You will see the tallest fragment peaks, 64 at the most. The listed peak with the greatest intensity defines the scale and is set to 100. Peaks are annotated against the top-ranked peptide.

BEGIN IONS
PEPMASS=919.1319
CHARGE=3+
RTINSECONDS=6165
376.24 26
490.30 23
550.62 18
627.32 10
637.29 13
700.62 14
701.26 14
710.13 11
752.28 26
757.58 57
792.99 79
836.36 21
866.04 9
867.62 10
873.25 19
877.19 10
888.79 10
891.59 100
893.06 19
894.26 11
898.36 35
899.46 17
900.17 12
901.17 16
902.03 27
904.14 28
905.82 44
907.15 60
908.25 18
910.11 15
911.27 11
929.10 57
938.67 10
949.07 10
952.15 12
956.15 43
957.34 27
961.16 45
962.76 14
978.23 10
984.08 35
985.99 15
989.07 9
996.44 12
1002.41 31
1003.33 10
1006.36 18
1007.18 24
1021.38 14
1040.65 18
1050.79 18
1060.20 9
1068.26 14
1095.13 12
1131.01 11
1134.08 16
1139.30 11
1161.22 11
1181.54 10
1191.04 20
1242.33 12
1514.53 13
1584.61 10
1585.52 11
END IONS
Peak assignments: y1 = 376.24 | y2 = 490.30 | y3 = 637.29 | y4 = 752.28 | y6 = 956.15 | y9 = 1242.33 | y13^2+ = 866.04 | y16^2+ = 996.44 | b10^2+ = 700.62 | b11^2+ = 757.58 | b12 = 1584.61 | b12^2+ = 792.99 | b13^2+ = 836.36 | b15^2+ = 929.10 | b16^2+ = 1002.41 | b17^2+ = 1060.20 | b14-18^2+ = 891.59 | y6 isotope = 957.34 | b12 isotope = 1585.52
Top hit: [TMT6plex]-FVC[Carbamidomethyl]QSSSIDFLASQGFDFNK[TMT6plex] 90%
PTMs: a TMT 6/10/11-plex tag on the N-terminus, carbamidomethylation on C3 and a TMT 6/10/11-plex tag on K20
Chemical formula: C119[13C]8H189N27[15N]2O37S
Calculated monoisotopic mass: 2754.3729 Da
Mass error: +0.4 ppm
Matched intensity: 42%
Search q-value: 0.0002

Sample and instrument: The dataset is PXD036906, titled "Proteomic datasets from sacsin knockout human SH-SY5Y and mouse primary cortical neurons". In terms of species, the sample is from Mus musculus. Cleavage enzyme: trypsin. Ions fragmented via CID. Fragment tolerance: 0.5 m/z.